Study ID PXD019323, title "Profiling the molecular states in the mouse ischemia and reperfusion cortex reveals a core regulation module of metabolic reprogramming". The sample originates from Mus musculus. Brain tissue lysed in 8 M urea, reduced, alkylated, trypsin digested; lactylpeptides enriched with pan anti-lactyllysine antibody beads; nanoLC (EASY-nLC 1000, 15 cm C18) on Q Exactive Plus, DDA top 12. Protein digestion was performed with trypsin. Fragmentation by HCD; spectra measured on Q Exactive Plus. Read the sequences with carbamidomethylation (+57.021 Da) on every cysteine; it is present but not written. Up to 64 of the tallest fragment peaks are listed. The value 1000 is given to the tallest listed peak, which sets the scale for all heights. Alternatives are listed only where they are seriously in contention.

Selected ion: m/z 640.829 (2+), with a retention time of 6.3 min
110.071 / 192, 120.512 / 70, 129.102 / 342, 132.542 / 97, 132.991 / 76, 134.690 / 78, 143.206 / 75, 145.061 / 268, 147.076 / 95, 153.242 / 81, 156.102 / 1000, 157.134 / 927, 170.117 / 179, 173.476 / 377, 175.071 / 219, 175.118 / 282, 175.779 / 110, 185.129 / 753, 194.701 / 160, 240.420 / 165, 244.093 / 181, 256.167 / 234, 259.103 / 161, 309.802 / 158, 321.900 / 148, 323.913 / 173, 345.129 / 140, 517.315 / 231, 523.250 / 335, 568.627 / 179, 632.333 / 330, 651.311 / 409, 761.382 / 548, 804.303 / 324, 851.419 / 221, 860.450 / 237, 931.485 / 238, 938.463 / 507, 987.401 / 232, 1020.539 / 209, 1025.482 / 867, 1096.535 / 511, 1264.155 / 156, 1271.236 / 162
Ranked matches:
* ALASSK[Lactyl]QSSSSR | very likely
Modified residues: lactylation on K6
Elemental formula: C50H89N17O22
Calculated mass: 1279.6368 Da
Share of listed intensity explained: 43%
Species: Mus musculus
Neutral mass: 1279.643 Da
Marked peaks: internal SS-CO = 147.08, a2 = 157.13, internal SS = 175.07, y1 = 175.12, b2 = 185.13, b3 = 256.17, y5 = 523.25, y6 = 651.31, y7 = 851.42, y8 = 938.46, y9 = 1025.48, y10 = 1096.54